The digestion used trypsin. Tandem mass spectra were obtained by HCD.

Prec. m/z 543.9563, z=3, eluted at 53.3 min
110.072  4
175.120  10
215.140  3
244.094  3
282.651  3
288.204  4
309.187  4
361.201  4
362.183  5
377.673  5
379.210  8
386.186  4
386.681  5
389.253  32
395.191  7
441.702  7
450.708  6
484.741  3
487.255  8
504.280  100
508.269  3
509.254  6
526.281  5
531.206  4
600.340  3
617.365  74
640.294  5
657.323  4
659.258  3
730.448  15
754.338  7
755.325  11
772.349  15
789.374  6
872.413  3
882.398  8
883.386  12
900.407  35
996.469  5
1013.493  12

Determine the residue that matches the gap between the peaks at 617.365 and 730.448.
Taking the difference yields 113.083, in agreement with leucine or isoleucine (L/I), residue mass 113.084.

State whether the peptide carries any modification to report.
No modification to report.

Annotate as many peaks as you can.
175.120 -> y1+, 288.204 -> y2+, 389.253 -> y3+, 504.280 -> y4+, 617.365 -> y5+, 309.187 -> y5++, 730.448 -> y6+, 379.210 -> b3+, 526.281 -> b4+, 657.323 -> b5+, 772.349 -> b6+, 386.681 -> b6++, 900.407 -> b7+, 450.708 -> b7++, 1013.493 -> b8+, 487.255 -> y4-NH3+, 600.340 -> y5-NH3+, 361.201 -> b3-H2O+, 362.183 -> b3-NH3+, 508.269 -> b4-H2O+, 509.254 -> b4-NH3+, 640.294 -> b5-NH3+, 754.338 -> b6-H2O+, 755.325 -> b6-NH3+, 377.673 -> b6-H2O++, 882.398 -> b7-H2O+, 883.386 -> b7-NH3+, 441.702 -> b7-H2O++, 996.469 -> b8-NH3+, 872.413 -> a7+, 215.140 -> internal-TI, 244.094 -> internal-DQ, 531.206 -> internal-HFMD, 110.072 -> imm. H

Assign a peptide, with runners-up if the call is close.
QLHFMDQLLDTIR (prob. 99%)

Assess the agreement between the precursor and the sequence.
The m/z should be 543.9521 in theory, so the error is +7.7 ppm.